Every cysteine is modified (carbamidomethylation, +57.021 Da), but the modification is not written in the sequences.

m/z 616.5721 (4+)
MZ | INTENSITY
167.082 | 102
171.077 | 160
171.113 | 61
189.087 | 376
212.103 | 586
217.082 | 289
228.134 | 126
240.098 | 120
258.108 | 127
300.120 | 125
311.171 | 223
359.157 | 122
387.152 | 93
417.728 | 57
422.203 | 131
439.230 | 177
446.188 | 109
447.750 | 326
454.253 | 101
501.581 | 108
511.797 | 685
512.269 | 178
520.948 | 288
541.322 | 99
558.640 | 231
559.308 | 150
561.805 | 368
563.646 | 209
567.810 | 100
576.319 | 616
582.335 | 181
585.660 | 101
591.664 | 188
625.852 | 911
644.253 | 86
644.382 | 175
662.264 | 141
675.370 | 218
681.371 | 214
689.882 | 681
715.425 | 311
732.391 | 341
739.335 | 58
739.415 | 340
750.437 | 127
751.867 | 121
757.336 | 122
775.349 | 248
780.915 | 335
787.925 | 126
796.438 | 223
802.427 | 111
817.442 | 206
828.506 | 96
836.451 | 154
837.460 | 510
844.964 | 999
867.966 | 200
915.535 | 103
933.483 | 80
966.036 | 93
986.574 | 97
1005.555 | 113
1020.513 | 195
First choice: SESTEQLPNVQVEGPTPNRPRK
P(correct): 0.90
Next best: nothing close
Mods: none | Calculated mass: 2462.2514 Da | Precursor mass error: +3.2 ppm | Explained intensity: 58% | Cleavages seen: 9 of 21 | Protein's organism: Mus musculus | Precursor neutral mass: 2462.259 Da | Residues the ladder does not order: S1-E2, S3-Q6, G14-K22
Assignments: 844.96: y15(2+), 625.85: y11(2+), 511.80: y9(2+), 689.88: y12(2+), 576.32: y10(2+), 212.10: internal-PN, 189.09: a2, 739.42: y13(2+), 217.08: b2, 775.35: b7, 311.17: internal-PNV, 796.44: y14(2+), 681.37: y12-17(2+), 563.65: y15(3+), 439.23: internal-PNVQ, 836.45: y15-17(2+), 662.26: b6, 258.11: internal-EQ, 750.44: y6-17, 787.93: y14-17(2+), 228.13: internal-VQ, 359.16: internal-TEQ, 757.34: b7-18, 240.10: internal-EQ-18, 1005.56: y9-17, 446.19: internal-STEQ, 567.81: y10-17(2+), 387.15: b4-18, 644.25: b6-18

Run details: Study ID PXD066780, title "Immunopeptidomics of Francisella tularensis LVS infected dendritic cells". The analysis was done without digesting the sample with a protease. Instrument | Q Exactive.